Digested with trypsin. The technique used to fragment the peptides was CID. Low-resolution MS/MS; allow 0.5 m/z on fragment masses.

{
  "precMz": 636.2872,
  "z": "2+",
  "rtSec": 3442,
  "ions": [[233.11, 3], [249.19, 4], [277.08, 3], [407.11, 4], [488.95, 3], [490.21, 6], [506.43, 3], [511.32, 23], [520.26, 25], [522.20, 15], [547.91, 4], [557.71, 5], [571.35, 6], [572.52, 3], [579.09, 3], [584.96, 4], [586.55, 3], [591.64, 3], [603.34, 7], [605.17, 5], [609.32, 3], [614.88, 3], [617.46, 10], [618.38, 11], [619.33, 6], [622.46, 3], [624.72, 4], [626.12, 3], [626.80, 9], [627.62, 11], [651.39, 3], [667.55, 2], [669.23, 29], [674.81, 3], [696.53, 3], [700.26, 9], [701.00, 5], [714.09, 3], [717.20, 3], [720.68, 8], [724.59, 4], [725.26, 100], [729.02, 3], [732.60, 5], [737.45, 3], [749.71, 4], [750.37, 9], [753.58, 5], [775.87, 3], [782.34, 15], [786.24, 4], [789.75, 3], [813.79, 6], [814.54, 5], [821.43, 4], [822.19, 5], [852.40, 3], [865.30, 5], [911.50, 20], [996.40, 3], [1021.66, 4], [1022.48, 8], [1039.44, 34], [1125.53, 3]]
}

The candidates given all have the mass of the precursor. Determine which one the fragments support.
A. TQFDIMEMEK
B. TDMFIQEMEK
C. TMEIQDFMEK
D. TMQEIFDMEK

Select D (TMQEIFDMEK). Matched ions (b and y): 7 for A, 4 for B, 9 for C and 14 for D.

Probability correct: 99%
Annotation: 1039.44: y(8), 669.23: y(5), 520.26: y(8)++, 511.32: y(8)-H2O++, 911.50: y(7), 522.20: y(4), 782.34: y(6), 750.37: b(6), 1022.48: y(8)-NH3, 603.34: b(5), 490.21: b(4), 865.30: b(7), 407.11: y(3), 996.40: b(8), 233.11: b(2), 1125.53: b(9)